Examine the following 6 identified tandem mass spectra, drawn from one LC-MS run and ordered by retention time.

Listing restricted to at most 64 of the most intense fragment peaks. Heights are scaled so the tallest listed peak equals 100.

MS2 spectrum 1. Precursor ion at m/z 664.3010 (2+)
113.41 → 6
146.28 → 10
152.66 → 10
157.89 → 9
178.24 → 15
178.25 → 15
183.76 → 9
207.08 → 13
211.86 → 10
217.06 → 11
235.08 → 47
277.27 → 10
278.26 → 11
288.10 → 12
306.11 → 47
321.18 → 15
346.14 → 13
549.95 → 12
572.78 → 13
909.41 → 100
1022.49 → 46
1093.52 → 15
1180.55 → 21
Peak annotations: 909.41 y9+ | 306.11 b3+ | 235.08 b2+ | 1022.49 y10+ | 1180.55 y12+ | 321.18 y3+ | 1093.52 y11+ | 207.08 a2+ | 288.10 b3-H2O+ | 217.06 b2-H2O+
Putative IDs:
- M[+15.9949]SAIGSGSYHSSK (strong, 90%)
Mods: oxidation on M1; Mass error: +0.0 ppm; Bond coverage: 5 of 12; Observed mass: 1326.587 Da

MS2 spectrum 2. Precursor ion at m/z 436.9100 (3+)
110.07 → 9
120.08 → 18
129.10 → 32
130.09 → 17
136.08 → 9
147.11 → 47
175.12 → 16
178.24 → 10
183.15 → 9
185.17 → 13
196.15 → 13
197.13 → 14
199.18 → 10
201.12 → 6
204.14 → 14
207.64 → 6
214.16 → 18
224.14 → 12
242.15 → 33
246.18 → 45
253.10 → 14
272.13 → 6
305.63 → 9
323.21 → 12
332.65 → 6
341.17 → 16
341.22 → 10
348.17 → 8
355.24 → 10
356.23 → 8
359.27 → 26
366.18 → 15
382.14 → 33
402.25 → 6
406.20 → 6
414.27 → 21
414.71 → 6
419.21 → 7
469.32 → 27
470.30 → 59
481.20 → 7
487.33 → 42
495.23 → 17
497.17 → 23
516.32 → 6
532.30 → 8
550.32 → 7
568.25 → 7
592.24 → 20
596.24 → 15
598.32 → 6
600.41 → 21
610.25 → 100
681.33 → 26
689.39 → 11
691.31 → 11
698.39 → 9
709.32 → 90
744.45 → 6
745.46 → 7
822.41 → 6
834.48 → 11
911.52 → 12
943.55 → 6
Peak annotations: 610.25 b5+ | 709.32 b6+ | 470.30 y4-NH3+ | 147.11 y1+ | 246.18 y2+ | 487.33 y4+ | 242.15 internal IQ | 382.14 internal DHE | 129.10 y1-H2O+ | 469.32 y4-H2O+ | 359.27 y3+ | 681.33 a6+ | 497.17 internal DHED | 600.41 y5+ | 592.24 b5-H2O+ | 214.16 internal IQ-CO | 495.23 b4+ | 130.09 y1-NH3+ | 366.18 b3+ | 253.10 internal DH | 691.31 b6-H2O+ | 355.24 internal IQI | 110.07 immonium H | 305.63 b5++ | 532.30 y9-NH3++ | 348.17 b3-H2O+ | 201.12 a2+ | 598.32 y10++ | 822.41 b7+ | 943.55 y8+
Putative IDs:
- LDHEDVIQIVK (very strong, 99%)
Mods: none; Mass error: -0.3 ppm; Bond coverage: 9 of 10; Observed mass: 1307.708 Da

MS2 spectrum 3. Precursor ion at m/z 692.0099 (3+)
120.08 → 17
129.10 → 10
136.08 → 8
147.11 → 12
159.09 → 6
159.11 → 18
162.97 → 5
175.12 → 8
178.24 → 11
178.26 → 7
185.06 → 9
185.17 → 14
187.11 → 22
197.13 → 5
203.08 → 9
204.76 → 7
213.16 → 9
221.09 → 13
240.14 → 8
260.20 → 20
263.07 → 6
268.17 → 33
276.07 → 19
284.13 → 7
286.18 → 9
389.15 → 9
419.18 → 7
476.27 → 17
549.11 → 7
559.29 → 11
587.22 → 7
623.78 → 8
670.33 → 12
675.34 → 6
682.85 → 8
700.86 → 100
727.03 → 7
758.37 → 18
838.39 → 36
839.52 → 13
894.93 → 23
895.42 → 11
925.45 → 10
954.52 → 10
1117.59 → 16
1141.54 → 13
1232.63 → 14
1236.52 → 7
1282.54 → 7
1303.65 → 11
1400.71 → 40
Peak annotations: 700.86 y12++ | 1400.71 y12+ | 838.39 y14++ | 268.17 b3-H2O+ | 894.93 y15++ | 187.11 b2+ | 260.20 y2+ | 276.07 internal C[+57.0215]D | 758.37 y13++ | 159.11 a2+ | 476.27 y4+ | 1117.59 y9+ | 185.17 internal VI-CO | 1232.63 y10+ | 147.11 y1+ | 559.29 b5+ | 1303.65 y11+ | 954.52 y8+ | 129.10 y1-H2O+ | 286.18 b3+ | 389.15 internal IC[+57.0215]D | 213.16 internal VI | 136.08 immonium Y | 284.13 internal DPA
Putative IDs:
- VSVIC[+57.0215]DPADYDHIISELK (very strong, 99%)
Mods: carbamidomethylation on C5; Mass error: -0.5 ppm; Bond coverage: 12 of 17; Observed mass: 2073.008 Da

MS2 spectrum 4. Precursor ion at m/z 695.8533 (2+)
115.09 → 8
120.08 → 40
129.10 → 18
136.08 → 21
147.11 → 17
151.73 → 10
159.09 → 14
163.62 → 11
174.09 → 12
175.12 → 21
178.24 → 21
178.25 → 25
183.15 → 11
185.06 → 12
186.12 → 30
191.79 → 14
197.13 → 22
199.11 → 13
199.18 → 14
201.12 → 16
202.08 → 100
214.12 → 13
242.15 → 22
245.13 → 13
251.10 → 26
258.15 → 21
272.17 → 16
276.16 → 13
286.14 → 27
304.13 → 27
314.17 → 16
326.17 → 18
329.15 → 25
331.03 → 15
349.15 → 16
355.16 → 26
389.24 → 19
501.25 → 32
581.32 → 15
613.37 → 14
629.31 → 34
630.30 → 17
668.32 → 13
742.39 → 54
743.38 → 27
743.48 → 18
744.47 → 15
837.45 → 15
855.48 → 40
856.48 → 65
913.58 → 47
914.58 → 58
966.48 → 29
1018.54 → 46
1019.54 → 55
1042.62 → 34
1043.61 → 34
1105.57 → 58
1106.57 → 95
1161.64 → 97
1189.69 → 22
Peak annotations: 1105.57 y8+ | 1019.54 y7+ iso1 | 742.39 y5+ | 1018.54 y7+ | 855.48 y6+ | 629.31 y4+ | 501.25 y3+ | 286.14 b3+ | 355.16 b4-H2O+ | 136.08 immonium Y | 175.12 y1+ | 258.15 a3+
Putative IDs:
- DGLSYLLQYYR (very strong, 99%)
Mods: none; Mass error: -0.6 ppm; Bond coverage: 7 of 10; Observed mass: 1389.692 Da

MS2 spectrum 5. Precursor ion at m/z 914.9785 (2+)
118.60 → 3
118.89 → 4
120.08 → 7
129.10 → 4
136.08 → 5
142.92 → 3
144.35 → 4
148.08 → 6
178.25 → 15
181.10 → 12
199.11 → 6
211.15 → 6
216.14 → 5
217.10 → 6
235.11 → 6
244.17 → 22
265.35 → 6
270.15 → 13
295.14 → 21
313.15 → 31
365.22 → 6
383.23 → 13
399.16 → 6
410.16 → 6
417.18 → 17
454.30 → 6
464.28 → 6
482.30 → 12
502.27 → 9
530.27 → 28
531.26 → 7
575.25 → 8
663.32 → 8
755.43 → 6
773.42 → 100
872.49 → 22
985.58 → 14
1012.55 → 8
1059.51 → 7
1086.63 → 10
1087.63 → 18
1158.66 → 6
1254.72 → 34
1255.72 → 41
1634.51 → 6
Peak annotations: 773.42 y7+ | 1255.72 y12+ iso1 | 1254.72 y12+ | 313.15 internal PTN | 530.27 internal PGFDL | 244.17 y2+ | 872.49 y8+ | 295.14 internal PTN-H2O | 417.18 internal PGFD | 985.58 y9+ | 383.23 internal PATL | 270.15 internal PAT | 482.30 internal PATLV | 1086.63 y10+ | 575.25 b5+ | 120.08 immonium F | 235.11 a2+ | 129.10 y1-H2O+
Putative IDs:
- FDPTNPATLVPGFDLPK (strong, 90%)
Mods: none; Mass error: +1.0 ppm; Bond coverage: 6 of 16; Observed mass: 1827.942 Da

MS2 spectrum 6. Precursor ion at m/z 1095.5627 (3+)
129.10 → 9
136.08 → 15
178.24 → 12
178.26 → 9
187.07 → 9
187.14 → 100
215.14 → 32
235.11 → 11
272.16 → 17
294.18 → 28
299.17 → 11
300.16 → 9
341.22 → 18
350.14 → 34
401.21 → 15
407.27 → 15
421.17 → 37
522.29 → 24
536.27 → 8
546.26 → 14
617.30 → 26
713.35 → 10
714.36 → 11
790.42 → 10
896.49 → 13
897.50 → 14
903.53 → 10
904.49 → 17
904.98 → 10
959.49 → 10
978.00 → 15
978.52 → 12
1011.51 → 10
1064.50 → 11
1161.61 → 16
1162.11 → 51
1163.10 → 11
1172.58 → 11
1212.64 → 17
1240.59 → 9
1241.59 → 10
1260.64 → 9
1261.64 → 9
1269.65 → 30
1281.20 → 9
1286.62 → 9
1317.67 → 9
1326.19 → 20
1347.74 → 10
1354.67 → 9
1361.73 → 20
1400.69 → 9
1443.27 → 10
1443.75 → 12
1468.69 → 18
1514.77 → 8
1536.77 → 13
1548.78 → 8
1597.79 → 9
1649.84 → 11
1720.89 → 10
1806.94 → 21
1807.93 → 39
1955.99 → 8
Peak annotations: 187.14 a2+ | 421.17 internal GEYA | 350.14 internal GEY | 215.14 b2+ | 294.18 y2+ | 617.30 b6-H2O+ | 522.29 y4+ | 1806.94 y15+ | 1468.69 y12+ | 272.16 b3+ | 1161.61 y20++ | 407.27 y3+ | 136.08 immonium Y | 401.21 b4+ | 546.26 b5-H2O+ | 896.49 y7+ | 299.17 internal AIN | 1011.51 y8+ | 1241.59 y10+ iso1 | 300.16 internal IGE | 1260.64 y22-NH3++ | 1240.59 y10+ | 129.10 y1-H2O+
Putative IDs:
- TIGEYAINTPTGIFPIKDINDDNFLDIFK (strong, 90%)
Mods: none; Mass error: +0.3 ppm; Bond coverage: 12 of 28; Observed mass: 3283.666 Da

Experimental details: The sample was taken from Caenorhabditis elegans. Sample conditions: material: whole body; genotype: wild type; treatment: Pseudomonas lurida MYb11; time: 12 h post L4 (young adult); medium: peptone-free medium plates. The protein sample was treated with trypsin for digestion. Spectra from Orbitrap Fusion Lumos, fragmentation method HCD.